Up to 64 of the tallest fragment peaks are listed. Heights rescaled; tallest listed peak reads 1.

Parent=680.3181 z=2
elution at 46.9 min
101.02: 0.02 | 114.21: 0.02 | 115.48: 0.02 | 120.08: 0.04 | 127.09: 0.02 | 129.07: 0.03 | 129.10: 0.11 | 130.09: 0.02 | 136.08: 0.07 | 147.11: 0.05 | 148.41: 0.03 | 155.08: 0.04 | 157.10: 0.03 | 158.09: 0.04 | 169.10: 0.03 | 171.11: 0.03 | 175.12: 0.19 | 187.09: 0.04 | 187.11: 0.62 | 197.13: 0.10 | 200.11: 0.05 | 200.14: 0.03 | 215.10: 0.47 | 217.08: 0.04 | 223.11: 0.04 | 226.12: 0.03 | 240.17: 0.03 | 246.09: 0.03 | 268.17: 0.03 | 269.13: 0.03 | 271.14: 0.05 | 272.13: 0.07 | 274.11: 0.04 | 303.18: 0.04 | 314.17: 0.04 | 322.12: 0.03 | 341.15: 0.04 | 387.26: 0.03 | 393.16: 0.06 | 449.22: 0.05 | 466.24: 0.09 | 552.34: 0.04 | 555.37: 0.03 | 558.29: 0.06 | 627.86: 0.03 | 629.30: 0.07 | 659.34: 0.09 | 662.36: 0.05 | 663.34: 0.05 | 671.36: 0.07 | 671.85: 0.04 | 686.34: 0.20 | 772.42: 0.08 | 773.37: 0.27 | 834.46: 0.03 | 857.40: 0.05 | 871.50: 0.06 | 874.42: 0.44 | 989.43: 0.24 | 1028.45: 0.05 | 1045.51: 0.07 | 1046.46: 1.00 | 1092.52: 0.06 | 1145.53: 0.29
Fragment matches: [(1046.46, "y9"), (187.11, "a2"), (215.10, "b2"), (874.42, "y7"), (1145.53, "y10"), (773.37, "y6"), (989.43, "y8"), (686.34, "y5"), (175.12, "y1"), (129.10, "internal-VG-CO"), (466.24, "y3"), (136.08, "Y immonium"), (272.13, "internal-VGD"), (629.30, "y4"), (449.22, "y3-NH3"), (1028.45, "y9-H2O"), (857.40, "y7-NH3"), (217.08, "internal-DT"), (274.11, "internal-GDT"), (303.18, "y2"), (158.09, "y1-NH3"), (314.17, "b3"), (157.10, "internal-VG")]
Ranking:
#1 DVVGDTSGYYQR (99%)
Chemical formula: C58H86N16O22
Error: +8.4 ppm
Explained intensity: 72%
Bonds covered: 10 of 11
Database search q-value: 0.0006
Taxon: Homo sapiens
Specificity: one end was not made by the enzyme

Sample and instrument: The origin of the sample is Homo sapiens. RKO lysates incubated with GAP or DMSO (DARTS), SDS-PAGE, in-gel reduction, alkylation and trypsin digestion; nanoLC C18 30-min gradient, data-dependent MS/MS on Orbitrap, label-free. The sample: strain: RKO; material: cell lysate; health: colorectal cancer; treatment: vehicle (DMSO). Protein cleavage by trypsin. The fragmentation method was HCD, and the measurements were made on Orbitrap Fusion Lumos.